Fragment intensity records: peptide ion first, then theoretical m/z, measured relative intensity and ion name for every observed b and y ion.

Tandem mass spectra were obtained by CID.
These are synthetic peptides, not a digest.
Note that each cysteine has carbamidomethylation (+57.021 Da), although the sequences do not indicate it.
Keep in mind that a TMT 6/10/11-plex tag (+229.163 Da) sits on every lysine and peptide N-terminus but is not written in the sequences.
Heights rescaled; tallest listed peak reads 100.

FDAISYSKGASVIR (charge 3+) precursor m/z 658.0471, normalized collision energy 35
m/z=288.203, intensity=1.4, ann=y2;
m/z=377.239, intensity=5.8, ann=b1;
m/z=387.271, intensity=1.4, ann=y3;
m/z=474.303, intensity=2.9, ann=y4;
m/z=480.314, intensity=2.9, ann=y7++;
m/z=492.266, intensity=44.9, ann=b2;
m/z=523.830, intensity=7.2, ann=y8++;
m/z=545.341, intensity=1.4, ann=y5;
m/z=563.303, intensity=14.5, ann=b3;
m/z=602.362, intensity=8.7, ann=y6;
m/z=605.361, intensity=8.7, ann=y9++;
m/z=676.387, intensity=13.0, ann=b4;
m/z=685.890, intensity=11.6, ann=b8++;
m/z=705.419, intensity=11.6, ann=y11++;
m/z=714.400, intensity=5.8, ann=b9++;
m/z=740.938, intensity=100.0, ann=y12++;
m/z=749.919, intensity=17.4, ann=b10++;
m/z=763.419, intensity=11.6, ann=b5;
m/z=793.435, intensity=42.0, ann=b11++;
m/z=798.451, intensity=26.1, ann=y13++;
m/z=842.969, intensity=40.6, ann=b12++;
m/z=899.511, intensity=53.6, ann=b13++;
m/z=926.482, intensity=2.9, ann=b6;
m/z=959.620, intensity=1.4, ann=y7;
m/z=1013.514, intensity=1.4, ann=b7;
m/z=1046.652, intensity=2.9, ann=y8;
m/z=1296.747, intensity=2.9, ann=y10

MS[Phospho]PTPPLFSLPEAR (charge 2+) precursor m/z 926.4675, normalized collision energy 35
m/z=361.211, intensity=6.0, ann=b1;
m/z=472.251, intensity=9.0, ann=y4;
m/z=528.209, intensity=15.0, ann=b2;
m/z=563.816, intensity=1.0, ann=y10++;
m/z=585.336, intensity=3.0, ann=y5;
m/z=662.867, intensity=2.0, ann=y12++;
m/z=672.367, intensity=10.0, ann=y6;
m/z=726.310, intensity=10.0, ann=b4;
m/z=819.436, intensity=9.0, ann=y7;
m/z=823.362, intensity=8.0, ann=b5;
m/z=1029.573, intensity=5.0, ann=y9;
m/z=1033.499, intensity=4.0, ann=b7;
m/z=1126.625, intensity=53.0, ann=y10;
m/z=1180.568, intensity=7.0, ann=b8;
m/z=1227.673, intensity=1.0, ann=y11;
m/z=1267.599, intensity=2.0, ann=b9;
m/z=1324.726, intensity=100.0, ann=y12;
m/z=1380.684, intensity=10.0, ann=b10;
m/z=1477.736, intensity=1.0, ann=b11;
m/z=1606.779, intensity=4.0, ann=b12;
m/z=1677.816, intensity=3.0, ann=b13

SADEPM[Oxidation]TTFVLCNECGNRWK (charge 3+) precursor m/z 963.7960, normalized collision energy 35
m/z=376.276, intensity=20.0, ann=y1;
m/z=503.266, intensity=100.0, ann=b3;
m/z=632.309, intensity=60.0, ann=b4;
m/z=906.448, intensity=20.0, ann=y12++;
m/z=1129.540, intensity=40.0, ann=y16++;
m/z=1194.061, intensity=80.0, ann=y17++

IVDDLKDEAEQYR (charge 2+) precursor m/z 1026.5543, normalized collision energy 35
m/z=338.182, intensity=2.0, ann=y2;
m/z=343.254, intensity=10.0, ann=b1;
m/z=442.323, intensity=8.0, ann=b2;
m/z=466.241, intensity=17.0, ann=y3;
m/z=557.350, intensity=42.0, ann=b3;
m/z=571.863, intensity=1.0, ann=b6++;
m/z=595.283, intensity=4.0, ann=y4;
m/z=629.376, intensity=10.0, ann=b7++;
m/z=634.328, intensity=2.0, ann=y8++;
m/z=666.321, intensity=29.0, ann=y5;
m/z=672.377, intensity=58.0, ann=b4;
m/z=690.870, intensity=66.0, ann=y9++;
m/z=693.898, intensity=4.0, ann=b8++;
m/z=729.416, intensity=2.0, ann=b9++;
m/z=748.383, intensity=77.0, ann=y10++;
m/z=785.461, intensity=6.0, ann=b5;
m/z=793.938, intensity=6.0, ann=b10++;
m/z=795.363, intensity=100.0, ann=y6;
m/z=805.897, intensity=8.0, ann=y11++;
m/z=855.431, intensity=12.0, ann=y12++;
m/z=857.967, intensity=16.0, ann=b11++;
m/z=910.390, intensity=18.0, ann=y7;
m/z=939.498, intensity=19.0, ann=b12++;
m/z=1142.719, intensity=12.0, ann=b6;
m/z=1257.745, intensity=88.0, ann=b7;
m/z=1267.648, intensity=9.0, ann=y8;
m/z=1380.732, intensity=54.0, ann=y9;
m/z=1386.788, intensity=15.0, ann=b8;
m/z=1457.825, intensity=3.0, ann=b9;
m/z=1495.759, intensity=41.0, ann=y10;
m/z=1586.868, intensity=14.0, ann=b10;
m/z=1610.786, intensity=9.0, ann=y11;
m/z=1709.854, intensity=13.0, ann=y12;
m/z=1714.926, intensity=3.0, ann=b11;
m/z=1877.990, intensity=8.0, ann=b12